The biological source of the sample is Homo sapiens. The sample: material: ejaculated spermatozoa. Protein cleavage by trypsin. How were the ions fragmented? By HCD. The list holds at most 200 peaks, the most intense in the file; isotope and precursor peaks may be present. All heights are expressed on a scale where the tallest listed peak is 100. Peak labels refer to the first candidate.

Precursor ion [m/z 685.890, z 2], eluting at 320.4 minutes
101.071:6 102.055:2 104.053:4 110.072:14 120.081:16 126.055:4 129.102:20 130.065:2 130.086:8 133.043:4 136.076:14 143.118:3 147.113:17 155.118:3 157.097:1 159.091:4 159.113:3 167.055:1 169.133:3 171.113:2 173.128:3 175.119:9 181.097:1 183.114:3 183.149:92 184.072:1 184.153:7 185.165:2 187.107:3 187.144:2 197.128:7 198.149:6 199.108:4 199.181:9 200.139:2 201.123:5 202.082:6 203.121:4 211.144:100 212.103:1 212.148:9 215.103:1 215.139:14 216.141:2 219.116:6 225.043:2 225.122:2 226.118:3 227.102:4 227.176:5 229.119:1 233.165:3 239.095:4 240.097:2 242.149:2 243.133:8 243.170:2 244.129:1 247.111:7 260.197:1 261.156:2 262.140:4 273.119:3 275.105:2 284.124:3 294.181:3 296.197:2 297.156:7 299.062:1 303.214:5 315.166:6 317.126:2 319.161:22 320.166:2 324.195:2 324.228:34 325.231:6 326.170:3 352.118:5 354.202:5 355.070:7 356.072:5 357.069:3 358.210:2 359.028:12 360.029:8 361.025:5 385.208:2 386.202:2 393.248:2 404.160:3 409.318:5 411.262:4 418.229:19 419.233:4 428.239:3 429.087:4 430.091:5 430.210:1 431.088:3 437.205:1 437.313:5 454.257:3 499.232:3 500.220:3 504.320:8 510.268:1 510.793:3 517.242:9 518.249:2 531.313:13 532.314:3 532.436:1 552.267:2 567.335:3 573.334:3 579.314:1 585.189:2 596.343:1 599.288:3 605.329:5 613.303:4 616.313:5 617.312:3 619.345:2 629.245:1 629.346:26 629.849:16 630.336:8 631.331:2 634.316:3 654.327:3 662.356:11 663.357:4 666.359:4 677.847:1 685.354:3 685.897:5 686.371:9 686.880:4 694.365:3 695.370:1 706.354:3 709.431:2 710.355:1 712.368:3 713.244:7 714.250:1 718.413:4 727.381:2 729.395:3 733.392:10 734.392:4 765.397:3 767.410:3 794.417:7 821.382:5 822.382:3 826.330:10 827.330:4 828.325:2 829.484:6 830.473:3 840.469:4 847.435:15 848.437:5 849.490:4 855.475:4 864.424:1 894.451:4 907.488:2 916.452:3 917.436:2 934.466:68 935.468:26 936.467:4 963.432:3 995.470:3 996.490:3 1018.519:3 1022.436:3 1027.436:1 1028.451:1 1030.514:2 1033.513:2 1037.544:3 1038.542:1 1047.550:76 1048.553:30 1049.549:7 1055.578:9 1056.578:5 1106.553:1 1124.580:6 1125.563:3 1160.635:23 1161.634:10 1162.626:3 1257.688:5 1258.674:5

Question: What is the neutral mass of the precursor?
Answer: 1369.765 Da, calculated as (m/z − 1.00728) × 2.

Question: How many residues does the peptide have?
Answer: Peptide length = 13 residues.

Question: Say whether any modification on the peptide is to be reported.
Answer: None.

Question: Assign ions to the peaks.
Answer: 147.113 [y_1]; 262.140 [y_2]; 319.161 [y_3]; 418.229 [y_4]; 531.313 [y_5]; 662.356 [y_6]; 733.392 [y_7]; 847.435 [y_8]; 934.466 [y_9]; 1047.550 [y_10]; 1160.635 [y_11]; 1257.688 [y_12]; 629.346 [y_12 2+]; 211.144 [b_2]; 324.228 [b_3]; 437.313 [b_4]; 709.431 [b_7]; 840.469 [b_8]; 129.102 [y_1-H2O]; 130.086 [y_1-NH3]; 244.129 [y_2-H2O]; 916.452 [y_9-H2O]; 917.436 [y_9-NH3]; 1030.514 [y_10-NH3]; 183.149 [a_2]; 409.318 [a_4]; 157.097 [internal-VG]; 173.128 [internal-IS-CO]; 183.114 [internal-IS-H2O]; 184.072 [internal-SN-H2O]; 199.181 [internal-II-CO]; 201.123 [internal-IS]; 202.082 [internal-SN]; 227.176 [internal-II]; 273.119 [internal-SNA]; 297.156 [internal-ISN-H2O]; 315.166 [internal-ISN]; 317.126 [internal-NAM]; 385.208 [internal-LVGD]; 386.202 [internal-ISNA]; 404.160 [internal-SNAM]; 411.262 [internal-PIIS]; 430.210 [internal-NAML]; 596.343 [internal-PIISNA]; 104.053 [imm M]; 184.153 [a_2 isotope]; 212.148 [b_2 isotope]; 320.166 [y_3 isotope]; 325.231 [b_3 isotope]; 419.233 [y_4 isotope]; 532.314 [y_5 isotope]; 629.849 [y_12 2+ isotope]; 663.357 [y_6 isotope]; 734.392 [y_7 isotope]; 848.437 [y_8 isotope]; 935.468 [y_9 isotope]; 936.467 [y_9 2nd isotope]; 1048.553 [y_10 isotope]; 1049.549 [y_10 2nd isotope]; 1161.634 [y_11 isotope]

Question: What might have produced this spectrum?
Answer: IPIISNAMLVGDK (0.99)

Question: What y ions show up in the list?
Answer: y1, y2, y3, y4, y5, y6, y7, y8, y9, y10, y11 and y12.

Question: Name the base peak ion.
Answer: At m/z 211.144: b_2, corresponding to the first 2 residues (IP), charge 1+.

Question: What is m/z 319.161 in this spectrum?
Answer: The peak at m/z 319.161 belongs to y_3, i.e. the last 3 residues (GDK), charge 1+.